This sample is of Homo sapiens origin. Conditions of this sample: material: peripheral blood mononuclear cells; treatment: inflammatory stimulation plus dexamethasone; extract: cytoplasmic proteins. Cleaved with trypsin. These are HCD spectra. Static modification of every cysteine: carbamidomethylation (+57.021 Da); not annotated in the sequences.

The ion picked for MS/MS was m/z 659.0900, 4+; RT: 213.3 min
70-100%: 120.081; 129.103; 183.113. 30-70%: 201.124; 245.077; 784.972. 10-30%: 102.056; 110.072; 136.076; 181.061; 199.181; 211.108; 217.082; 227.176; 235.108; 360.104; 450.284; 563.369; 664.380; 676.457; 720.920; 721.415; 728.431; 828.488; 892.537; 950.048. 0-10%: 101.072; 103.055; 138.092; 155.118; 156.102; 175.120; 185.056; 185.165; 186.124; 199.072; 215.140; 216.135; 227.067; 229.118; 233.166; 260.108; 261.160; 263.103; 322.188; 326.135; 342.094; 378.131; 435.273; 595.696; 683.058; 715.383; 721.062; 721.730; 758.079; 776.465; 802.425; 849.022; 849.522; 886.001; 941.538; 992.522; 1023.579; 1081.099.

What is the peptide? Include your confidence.
EVDEDFDSKLSFREFLLIFRK (prob. 0.90)

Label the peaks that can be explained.
120.081 immonium F
129.103 y1-18
201.124 a2
784.972 y12^2+
892.537 y14^2+
728.431 y11^2+
102.056 a1
360.104 int DED
950.048 y15^2+
211.108 b2-18
563.369 y4
450.284 y3
676.457 y5
326.135 b3-18
1023.579 y16^2+
849.522 y13^2+ isotope
342.094 int DED-18
802.425 y19^3+
1081.099 y17^2+
721.062 y17^3+
849.022 y13^2+
776.465 y12-17^2+
229.118 b2
378.131 int DFD
941.538 y15-17^2+

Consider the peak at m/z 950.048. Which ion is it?
m/z 950.048 is due to y15^2+, that is, the last 15 residues (DSKLSFREFLLIFRK), charge 2+.

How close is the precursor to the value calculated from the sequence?
The m/z should be 659.0957 in theory, so the error is -8.7 ppm.

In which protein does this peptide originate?
EF-hand domain-containing protein D2 (EFHD2, Q96C19), residues 139 to 159.

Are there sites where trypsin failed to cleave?
After K9, R13 and R20; 3 in total.